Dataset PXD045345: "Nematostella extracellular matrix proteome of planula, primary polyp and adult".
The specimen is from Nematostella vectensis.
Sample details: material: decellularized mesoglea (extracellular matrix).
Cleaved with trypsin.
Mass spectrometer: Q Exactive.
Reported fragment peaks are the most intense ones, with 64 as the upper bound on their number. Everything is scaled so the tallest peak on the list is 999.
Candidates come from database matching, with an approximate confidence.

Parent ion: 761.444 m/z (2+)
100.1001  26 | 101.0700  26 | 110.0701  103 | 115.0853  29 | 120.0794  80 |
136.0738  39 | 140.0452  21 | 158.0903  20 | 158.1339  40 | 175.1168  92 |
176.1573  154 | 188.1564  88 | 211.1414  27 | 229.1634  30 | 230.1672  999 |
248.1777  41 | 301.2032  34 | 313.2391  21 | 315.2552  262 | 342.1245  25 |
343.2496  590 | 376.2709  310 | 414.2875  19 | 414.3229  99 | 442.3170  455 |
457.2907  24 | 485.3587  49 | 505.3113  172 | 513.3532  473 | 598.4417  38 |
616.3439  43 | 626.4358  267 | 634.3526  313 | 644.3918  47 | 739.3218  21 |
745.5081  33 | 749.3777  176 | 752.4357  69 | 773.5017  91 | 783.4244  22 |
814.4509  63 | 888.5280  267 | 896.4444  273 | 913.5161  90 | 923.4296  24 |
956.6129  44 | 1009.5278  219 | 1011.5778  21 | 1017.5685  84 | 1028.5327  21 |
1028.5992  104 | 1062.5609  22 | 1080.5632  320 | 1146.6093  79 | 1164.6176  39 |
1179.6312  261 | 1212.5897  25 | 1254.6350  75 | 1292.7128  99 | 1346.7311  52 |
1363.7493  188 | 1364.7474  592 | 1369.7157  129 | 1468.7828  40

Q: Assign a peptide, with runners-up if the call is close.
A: [TMT6plex]-LVALFDEEK[TMT6plex]
Probability correct: 99%
Lower-ranked matches: n/a

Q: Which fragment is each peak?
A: y1 = 376.27, y2 = 505.31, y3 = 634.35, y4 = 749.38, y5 = 896.44, y6 = 1009.53, y7 = 1080.56, y8 = 1179.63, b1 = 343.25, b2 = 442.32, b3 = 513.35, b4 = 626.44, b5 = 773.50, b6 = 888.53, b7 = 1017.57, b8 = 1146.61, y3-H2O = 616.34, y7-H2O = 1062.56, a1 = 315.26, a2 = 414.32, a3 = 485.36, a4 = 598.44, a5 = 745.51, precursor-H2O^2+ = 752.44, immonium F = 120.08, whole tag = 230.17

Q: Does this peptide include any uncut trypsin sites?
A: Zero missed sites.

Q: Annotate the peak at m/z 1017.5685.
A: mz=1017.5685; ion=b7; description=the first 7 residues (LVALFDE), charge 1+

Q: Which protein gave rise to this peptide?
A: Steroid 21-hydroxylase (NEMVEDRAFT_v1g182833, A7RWT1), residues 170 to 178; number of other genes with the same peptide: 1.

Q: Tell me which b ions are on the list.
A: b1, b2, b3, b4, b5, b6, b7 and b8.